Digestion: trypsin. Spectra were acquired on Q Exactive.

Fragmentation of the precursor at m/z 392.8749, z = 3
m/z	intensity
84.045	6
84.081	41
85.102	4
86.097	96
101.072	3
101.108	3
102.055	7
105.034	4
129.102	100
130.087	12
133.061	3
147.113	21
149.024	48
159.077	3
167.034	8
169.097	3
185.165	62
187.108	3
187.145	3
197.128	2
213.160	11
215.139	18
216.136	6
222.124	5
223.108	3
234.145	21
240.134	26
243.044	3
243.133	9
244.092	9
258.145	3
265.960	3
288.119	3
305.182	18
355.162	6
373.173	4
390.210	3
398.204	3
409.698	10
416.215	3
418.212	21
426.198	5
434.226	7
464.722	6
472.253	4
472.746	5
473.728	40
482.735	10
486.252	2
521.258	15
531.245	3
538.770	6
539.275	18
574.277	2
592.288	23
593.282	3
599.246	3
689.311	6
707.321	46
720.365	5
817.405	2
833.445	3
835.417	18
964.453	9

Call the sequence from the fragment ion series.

Charge 3+ and m/z 392.8749 put the neutral mass of the precursor at 1175.603 Da.

Here is the y series, read from the C-terminus and starting from water plus a proton (19.018):
y1 147.113: +128.095 = K
y2 234.145: +87.032 = S
y3 305.182: +71.037 = A
y4 434.226: +129.044 = E
y5 521.258: +87.032 = S
y6 592.288: +71.030 = A
y7 707.321: +115.033 = D
y8 835.417: +128.096 = K
y9 964.453: +129.036 = E
Step from the last y ion to MH+: 212.16 = perhaps L/I + V (order unknown)

These steps get as far as [gap 212.16]EKDASEASK, leaving the gaps open.

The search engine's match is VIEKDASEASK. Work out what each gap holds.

212.16 = VI (calculated 212.152)
The peptide's calculated mass is 1175.603 Da.

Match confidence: secure, 99%
Peaks accounted for:
84.045	E-H2O immonium
84.081	K-NH3 immonium
86.097	L/I immonium
101.108	K immonium
102.055	E immonium
129.102	y1-H2O
130.087	y1-NH3
147.113	y1
159.077	int. AS
185.165	a2
213.160	b2
215.139	int. IE-CO
216.136	y2-H2O
234.145	y2
240.134	int. EK-H2O
243.133	int. IE
258.145	int. EK
288.119	int. ASE
305.182	y3
355.162	int. EKD-H2O
373.173	int. EKD
409.698	y8-NH3(2+)
416.215	y4-H2O
418.212	y8(2+)
434.226	y4
473.728	y9-H2O(2+)
482.735	y9(2+)
521.258	y5
539.275	y10(2+)
574.277	y6-H2O
592.288	y6
689.311	y7-H2O
707.321	y7
817.405	y8-H2O
835.417	y8
964.453	y9